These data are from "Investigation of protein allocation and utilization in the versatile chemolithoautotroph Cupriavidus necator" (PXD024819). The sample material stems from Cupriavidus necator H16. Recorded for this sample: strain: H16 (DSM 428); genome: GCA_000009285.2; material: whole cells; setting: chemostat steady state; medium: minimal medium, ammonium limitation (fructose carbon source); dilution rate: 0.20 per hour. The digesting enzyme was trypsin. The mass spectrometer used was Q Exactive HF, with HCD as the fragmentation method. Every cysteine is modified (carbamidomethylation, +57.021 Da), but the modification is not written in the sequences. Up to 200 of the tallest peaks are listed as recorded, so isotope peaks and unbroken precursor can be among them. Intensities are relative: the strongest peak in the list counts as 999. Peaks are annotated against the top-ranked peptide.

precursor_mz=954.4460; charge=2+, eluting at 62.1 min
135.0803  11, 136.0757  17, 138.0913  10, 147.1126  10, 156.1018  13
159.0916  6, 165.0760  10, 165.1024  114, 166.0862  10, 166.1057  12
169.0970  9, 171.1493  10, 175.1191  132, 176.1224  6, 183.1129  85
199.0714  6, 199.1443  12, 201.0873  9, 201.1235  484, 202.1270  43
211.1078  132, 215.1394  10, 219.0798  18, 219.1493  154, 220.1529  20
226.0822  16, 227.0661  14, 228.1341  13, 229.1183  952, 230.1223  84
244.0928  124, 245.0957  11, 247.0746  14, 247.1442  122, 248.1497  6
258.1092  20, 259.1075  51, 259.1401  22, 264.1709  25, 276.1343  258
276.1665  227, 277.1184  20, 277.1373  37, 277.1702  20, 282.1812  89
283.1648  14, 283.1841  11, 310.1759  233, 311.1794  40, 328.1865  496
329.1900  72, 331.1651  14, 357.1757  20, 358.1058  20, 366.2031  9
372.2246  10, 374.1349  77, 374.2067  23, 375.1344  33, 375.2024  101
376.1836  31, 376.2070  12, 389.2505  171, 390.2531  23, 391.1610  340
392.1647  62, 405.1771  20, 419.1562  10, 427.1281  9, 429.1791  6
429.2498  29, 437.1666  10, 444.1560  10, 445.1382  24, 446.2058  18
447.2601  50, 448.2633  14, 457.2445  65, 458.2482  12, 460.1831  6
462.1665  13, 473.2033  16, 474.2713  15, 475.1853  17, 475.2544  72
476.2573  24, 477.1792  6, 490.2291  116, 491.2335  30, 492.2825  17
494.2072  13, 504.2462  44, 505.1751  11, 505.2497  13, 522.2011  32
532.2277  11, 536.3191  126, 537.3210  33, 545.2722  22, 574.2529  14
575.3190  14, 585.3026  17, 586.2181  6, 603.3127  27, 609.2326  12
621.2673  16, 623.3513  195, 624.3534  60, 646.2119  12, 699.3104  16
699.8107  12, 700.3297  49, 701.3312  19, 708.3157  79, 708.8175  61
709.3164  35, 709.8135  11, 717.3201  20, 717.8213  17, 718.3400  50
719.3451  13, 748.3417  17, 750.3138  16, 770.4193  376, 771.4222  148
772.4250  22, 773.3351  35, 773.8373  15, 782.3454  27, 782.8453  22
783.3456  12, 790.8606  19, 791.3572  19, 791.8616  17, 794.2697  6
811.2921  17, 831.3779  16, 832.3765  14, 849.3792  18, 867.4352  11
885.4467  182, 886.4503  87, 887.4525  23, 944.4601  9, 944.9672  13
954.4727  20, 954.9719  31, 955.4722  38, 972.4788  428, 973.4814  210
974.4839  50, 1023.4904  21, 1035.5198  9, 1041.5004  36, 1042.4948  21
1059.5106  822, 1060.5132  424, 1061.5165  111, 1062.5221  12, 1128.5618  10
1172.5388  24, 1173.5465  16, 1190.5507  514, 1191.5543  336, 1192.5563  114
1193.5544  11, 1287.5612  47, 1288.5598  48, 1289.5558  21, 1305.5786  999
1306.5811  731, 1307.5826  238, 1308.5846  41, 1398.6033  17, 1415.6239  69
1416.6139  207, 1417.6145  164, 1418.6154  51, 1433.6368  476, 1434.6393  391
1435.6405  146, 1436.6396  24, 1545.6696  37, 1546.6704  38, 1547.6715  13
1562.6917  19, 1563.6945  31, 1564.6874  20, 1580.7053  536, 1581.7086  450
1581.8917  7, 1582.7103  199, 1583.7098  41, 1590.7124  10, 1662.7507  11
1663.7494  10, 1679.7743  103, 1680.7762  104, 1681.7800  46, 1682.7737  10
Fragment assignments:
y1 +R 175.1191
y2 +T 276.1665
y3 +I 389.2505
y4 +F 536.3191
y5 +S 623.3513
y6 +F 770.4193
y7 +D 885.4467
y8 +S 972.4788
y9 +S 1059.5106
y10 +M 1190.5507
y11 +D 1305.5786
y12 +Q 1433.6368
y12++ 717.3201
y13 +F 1580.7053
y13++ 790.8606
y14 +V 1679.7743
b2 +EV 229.1183
b3 +V 328.1865
b4 +F 475.2544
b5 +Q 603.3127
b6 +D 718.3400
b7 +M 849.3792
y2-NH3 259.1401
y3-NH3 372.2246
y7-H2O 867.4352
y9-H2O 1041.5004
y10-H2O 1172.5388
y11-H2O 1287.5612
y11-NH3 1288.5598
y12-H2O 1415.6239
y12-NH3 1416.6139
y12-H2O++ 708.3157
y13-H2O 1562.6917
y13-NH3++ 782.3454
y14-NH3 1662.7507
b2-H2O 211.1078
b3-H2O 310.1759
b4-H2O 457.2445
b5-H2O 585.3026
b6-H2O 700.3297
b7-H2O 831.3779
a2 201.1235
a4 447.2601
a5 575.3190
internal VV-CO 171.1493
internal VV 199.1443
internal IT 215.1394
internal MS 219.0798
internal VF-CO 219.1493
internal QD 244.0928
internal DM 247.0746
internal VF 247.1442
internal FQ 276.1343
internal QDM 375.1344
internal VFQ 375.2024
internal FQD 391.1610
internal SSDF 437.1666
internal QDMS 462.1665
internal VVFQ 474.2713
internal VFQD 490.2291
internal FQDM 522.2011
y1 isotope 176.1224
a2 isotope 202.1270
internal VF-CO isotope 220.1529
b2 isotope 230.1223
internal QD isotope 245.0957
internal VF isotope 248.1497
internal FQ isotope 277.1373
y2 isotope 277.1702
b3-H2O isotope 311.1794
b3 isotope 329.1900
internal VFQ isotope 376.2070
y3 isotope 390.2531
internal FQD isotope 392.1647
a4 isotope 448.2633
b4-H2O isotope 458.2482
b4 isotope 476.2573
internal VFQD isotope 491.2335
y4 isotope 537.3210
y5 isotope 624.3534
b6-H2O isotope 701.3312
y12-H2O++ isotope 708.8175
y12-H2O++ 2nd isotope 709.3164
y12-H2O++ 3rd isotope 709.8135
y12++ isotope 717.8213
b6 isotope 719.3451
y6 isotope 771.4222
y6 2nd isotope 772.4250
y13-NH3++ isotope 782.8453
y13-NH3++ 2nd isotope 783.3456
y13++ isotope 791.3572
y13++ 2nd isotope 791.8616
b7-H2O isotope 832.3765
y7 isotope 886.4503
y7 2nd isotope 887.4525
y8 isotope 973.4814
y8 2nd isotope 974.4839
y9-H2O isotope 1042.4948
y9 isotope 1060.5132
y9 2nd isotope 1061.5165
y9 3rd isotope 1062.5221
y10-H2O isotope 1173.5465
y10 isotope 1191.5543
y10 2nd isotope 1192.5563
y10 3rd isotope 1193.5544
y11-NH3 isotope 1289.5558
y11 isotope 1306.5811
y11 2nd isotope 1307.5826
y11 3rd isotope 1308.5846
y12-NH3 isotope 1417.6145
y12-NH3 2nd isotope 1418.6154
y12 isotope 1434.6393
y12 2nd isotope 1435.6405
y12 3rd isotope 1436.6396
y13-H2O isotope 1563.6945
y13-H2O 2nd isotope 1564.6874
y13 isotope 1581.7086
y13 2nd isotope 1582.7103
y13 3rd isotope 1583.7098
y14-NH3 isotope 1663.7494
y14 isotope 1680.7762
y14 2nd isotope 1681.7800
y14 3rd isotope 1682.7737
Plausible peptides:
* EVVFQDMSSDFSFITR (prob. 0.99)
Calculated monoisotopic mass: 1906.8771 Da; Precursor error: +0.2 ppm; Share of listed intensity explained: 91%; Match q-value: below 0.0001; Protein: Large ribosomal subunit protein bL31B (rpmE2, Q0K929); Position in protein: 11-26; Measured neutral mass: 1906.877 Da; Residues the ladder does not order: E1-V2